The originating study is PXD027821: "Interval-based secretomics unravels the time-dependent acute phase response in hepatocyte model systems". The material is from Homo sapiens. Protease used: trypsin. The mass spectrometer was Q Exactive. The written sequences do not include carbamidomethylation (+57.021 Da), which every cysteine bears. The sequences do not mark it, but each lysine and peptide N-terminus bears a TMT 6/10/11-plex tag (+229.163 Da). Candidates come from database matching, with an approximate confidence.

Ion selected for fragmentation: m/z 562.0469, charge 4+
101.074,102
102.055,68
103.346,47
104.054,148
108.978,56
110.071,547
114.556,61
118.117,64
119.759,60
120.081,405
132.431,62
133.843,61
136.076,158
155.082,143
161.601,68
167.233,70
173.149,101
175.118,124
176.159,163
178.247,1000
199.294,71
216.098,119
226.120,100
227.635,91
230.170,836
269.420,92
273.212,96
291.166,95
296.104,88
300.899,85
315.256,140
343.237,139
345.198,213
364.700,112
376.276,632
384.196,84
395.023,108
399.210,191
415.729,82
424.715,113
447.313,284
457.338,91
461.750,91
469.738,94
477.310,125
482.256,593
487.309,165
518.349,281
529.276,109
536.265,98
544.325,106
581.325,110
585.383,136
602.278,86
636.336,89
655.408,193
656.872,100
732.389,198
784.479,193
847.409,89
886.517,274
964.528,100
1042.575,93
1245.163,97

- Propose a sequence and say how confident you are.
  DHVFSSMVESELHAAK
Chance of being right: 0.99

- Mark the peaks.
  102.06 is imm E | 104.05 is imm M | 110.07 is imm H | 120.08 is imm F | 230.17 is cleaved tag | 291.17 is b3++ | 345.20 is b1 | 364.70 is b4++ | 376.28 is y1 | 399.21 is b5-H2O++ | 447.31 is y2 | 482.26 is b2 | 518.35 is y3 | 581.33 is b3 | 655.41 is y4

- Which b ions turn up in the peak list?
  b1, b2, b3 and b4.

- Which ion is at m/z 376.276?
  The identity of the m/z 376.276 peak is y1: the last residue (K), charge 1+.